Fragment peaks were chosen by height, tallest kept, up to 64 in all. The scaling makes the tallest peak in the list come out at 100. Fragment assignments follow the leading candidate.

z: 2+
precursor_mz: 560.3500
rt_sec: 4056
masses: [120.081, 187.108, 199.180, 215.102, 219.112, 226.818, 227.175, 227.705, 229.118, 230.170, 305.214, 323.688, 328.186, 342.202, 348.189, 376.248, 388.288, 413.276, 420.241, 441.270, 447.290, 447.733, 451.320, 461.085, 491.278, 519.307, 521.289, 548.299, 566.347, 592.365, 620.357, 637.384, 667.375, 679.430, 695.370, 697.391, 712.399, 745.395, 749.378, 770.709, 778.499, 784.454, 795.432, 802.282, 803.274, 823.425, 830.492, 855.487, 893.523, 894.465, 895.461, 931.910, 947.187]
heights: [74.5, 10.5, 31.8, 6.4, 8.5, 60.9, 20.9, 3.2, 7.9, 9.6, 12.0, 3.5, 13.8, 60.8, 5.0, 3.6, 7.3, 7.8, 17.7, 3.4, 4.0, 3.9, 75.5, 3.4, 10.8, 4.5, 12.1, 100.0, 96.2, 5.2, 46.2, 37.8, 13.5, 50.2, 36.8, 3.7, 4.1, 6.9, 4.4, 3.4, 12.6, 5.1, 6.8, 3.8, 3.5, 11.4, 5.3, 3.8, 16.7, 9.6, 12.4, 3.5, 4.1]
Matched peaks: y(1)+ (451.320) | y(2)+ (566.347) | y(3)+ (679.430) | y(4)+ (778.499) | y(5)+ (893.523) | b(2)+ (227.175) | b(3)+ (342.202) | b(4)+ (441.270) | a(2)+ (199.180) | a(4)+ (413.276) | int LDV (328.186) | cleaved tag (305.214)
Leading candidate: LLDVLDK[TMTpro], 98%
Precursor mass error: -1.5 ppm | Bonds covered: 5 of 6 | Order not shown by the fragments: none

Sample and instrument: Digestion of the proteins employed trypsin. Instrument for these spectra: Orbitrap Fusion Lumos.